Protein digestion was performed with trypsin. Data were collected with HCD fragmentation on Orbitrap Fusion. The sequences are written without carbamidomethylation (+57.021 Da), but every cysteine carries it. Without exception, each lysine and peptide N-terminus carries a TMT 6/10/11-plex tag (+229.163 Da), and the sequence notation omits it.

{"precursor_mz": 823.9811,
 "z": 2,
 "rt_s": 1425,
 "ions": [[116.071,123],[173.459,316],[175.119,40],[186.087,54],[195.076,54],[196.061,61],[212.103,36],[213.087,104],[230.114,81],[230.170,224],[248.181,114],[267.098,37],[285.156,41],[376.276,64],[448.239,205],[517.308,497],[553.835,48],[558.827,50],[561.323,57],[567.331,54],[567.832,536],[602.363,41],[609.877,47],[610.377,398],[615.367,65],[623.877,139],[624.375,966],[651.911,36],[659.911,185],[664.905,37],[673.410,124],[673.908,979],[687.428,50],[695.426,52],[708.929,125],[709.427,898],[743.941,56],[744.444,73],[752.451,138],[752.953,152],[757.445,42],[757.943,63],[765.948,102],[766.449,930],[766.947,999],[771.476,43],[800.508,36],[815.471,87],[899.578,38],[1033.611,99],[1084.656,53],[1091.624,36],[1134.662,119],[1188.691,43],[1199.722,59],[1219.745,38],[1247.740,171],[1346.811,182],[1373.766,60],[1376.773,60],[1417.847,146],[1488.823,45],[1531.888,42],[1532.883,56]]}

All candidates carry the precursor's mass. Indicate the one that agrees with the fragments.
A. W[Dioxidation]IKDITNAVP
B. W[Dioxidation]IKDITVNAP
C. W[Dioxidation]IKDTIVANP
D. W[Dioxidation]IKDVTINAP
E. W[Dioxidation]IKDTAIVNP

C, which is W[Dioxidation]IKDTIVANP. Matched b and y ions: 9 for A, 11 for B, 16 for C, 9 for D and 12 for E.

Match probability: 0.90
Fragment ions: 116.071 (y1), 230.114 (y2), 1199.722 (y9), 448.239 (b1), 561.323 (b2), 1033.611 (b4), 1134.662 (b5), 567.832 (b5++), 1247.740 (b6), 624.375 (b6++), 1346.811 (b7), 673.908 (b7++), 1417.847 (b8), 709.427 (b8++), 1531.888 (b9), 766.449 (b9++), 212.103 (y2-H2O), 213.087 (y2-NH3), 558.827 (b5-H2O++), 615.367 (b6-H2O++), 664.905 (b7-H2O++), 757.445 (b9-H2O++), 757.943 (b9-NH3++), 1219.745 (a6), 815.471 (precursor-NH3++), 186.087 (int(AN)), 285.156 (int(VAN)), 687.428 (int(IKDT)), 230.170 (tag ion), 766.947 (b9++ iso1), 1532.883 (b9 iso1)